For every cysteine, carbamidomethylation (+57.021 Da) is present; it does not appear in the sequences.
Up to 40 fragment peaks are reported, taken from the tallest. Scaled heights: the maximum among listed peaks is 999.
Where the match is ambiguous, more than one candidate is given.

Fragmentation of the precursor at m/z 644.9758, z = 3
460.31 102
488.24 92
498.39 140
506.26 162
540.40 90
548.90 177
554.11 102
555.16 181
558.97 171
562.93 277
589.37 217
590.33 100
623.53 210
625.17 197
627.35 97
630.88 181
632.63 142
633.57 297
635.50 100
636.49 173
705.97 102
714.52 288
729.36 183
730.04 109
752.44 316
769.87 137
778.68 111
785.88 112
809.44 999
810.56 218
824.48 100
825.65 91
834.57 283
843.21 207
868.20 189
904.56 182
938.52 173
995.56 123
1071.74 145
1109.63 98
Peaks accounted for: 460.31 (y4), 589.37 (y5), 752.44 (y6), 809.44 (y7), 995.56 (y8), 498.39 (y8²⁺), 1109.63 (y9), 714.52 (y11²⁺), 778.68 (y13²⁺), 843.21 (y14²⁺), 506.26 (b5), 824.48 (b7), 938.52 (b8), 562.93 (b9²⁺), 488.24 (b5-H2O), 590.33 (y5+i), 810.56 (y7+i)
Best match: FTEGAFK(carb)NWGYELAEK
Reliability: highly likely
Formula: C90H125N21O27; Theoretical neutral mass: 1931.9054 Da; Precursor mass error: +0.1 ppm; Matched intensity: 50%; Bond coverage: 9 of 15; Protein's organism: Bacillus subtilis

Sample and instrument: organism=Bacillus subtilis subsp. subtilis str. 168. Sample details: strain: 168 trp+; material: cells; extract: Lys-C digest; method: LTQ Orbitrap Elite, CID. Fragmentation by CID. Fragment masses are of low resolution, good to about 0.5 m/z.